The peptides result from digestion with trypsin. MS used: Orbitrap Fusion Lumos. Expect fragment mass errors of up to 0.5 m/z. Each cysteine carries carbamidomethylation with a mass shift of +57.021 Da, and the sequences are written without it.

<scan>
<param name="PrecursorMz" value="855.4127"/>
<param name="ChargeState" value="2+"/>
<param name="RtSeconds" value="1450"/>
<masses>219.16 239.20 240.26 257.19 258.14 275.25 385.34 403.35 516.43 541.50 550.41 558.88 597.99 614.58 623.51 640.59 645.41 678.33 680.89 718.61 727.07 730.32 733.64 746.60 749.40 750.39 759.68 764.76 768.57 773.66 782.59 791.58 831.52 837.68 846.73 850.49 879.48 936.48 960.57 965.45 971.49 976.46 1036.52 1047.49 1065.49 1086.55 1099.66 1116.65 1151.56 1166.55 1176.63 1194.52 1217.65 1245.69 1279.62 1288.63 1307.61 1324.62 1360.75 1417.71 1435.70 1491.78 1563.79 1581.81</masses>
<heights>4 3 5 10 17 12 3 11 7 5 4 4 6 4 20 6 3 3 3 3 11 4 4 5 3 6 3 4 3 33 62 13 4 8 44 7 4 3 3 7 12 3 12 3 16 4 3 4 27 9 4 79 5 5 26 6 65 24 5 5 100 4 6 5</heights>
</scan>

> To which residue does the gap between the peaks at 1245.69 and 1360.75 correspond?
Observed difference: 115.06. Matching residue: aspartate (D). Residue mass: 115.03.

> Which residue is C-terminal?
Lysine (K).

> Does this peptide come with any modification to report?
No, there is none to report.

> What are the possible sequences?
FAMDEREGEEIKQK (firm, 99%)

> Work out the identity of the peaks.
219.16 b2, 257.19 y2-H2O, 258.14 y2-NH3, 275.25 y2, 385.34 y3-H2O, 403.35 y3, 516.43 y4, 558.88 y9^2+, 623.51 y10^2+, 645.41 y5, 680.89 y11^2+, 746.60 y12^2+, 750.39 b6, 831.52 y7, 846.73 precursor-H2O^2+, 879.48 b7, 936.48 b8, 960.57 y8, 1047.49 b9-H2O, 1065.49 b9, 1099.66 y9-NH3, 1116.65 y9, 1166.55 a10, 1176.63 b10-H2O, 1194.52 b10, 1245.69 y10, 1279.62 a11, 1307.61 b11, 1360.75 y11, 1417.71 b12-H2O, 1435.70 b12, 1491.78 y12, 1563.79 b13

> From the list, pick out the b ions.
b2, b6, b7, b8, b9, b10, b11, b12 and b13.

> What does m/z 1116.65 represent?
m/z 1116.65 is labelled y9, which refers to the last 9 residues (REGEEIKQK), charge 1+.

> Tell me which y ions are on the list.
y2, y3, y4, y5, y7, y8, y9, y10, y11 and y12.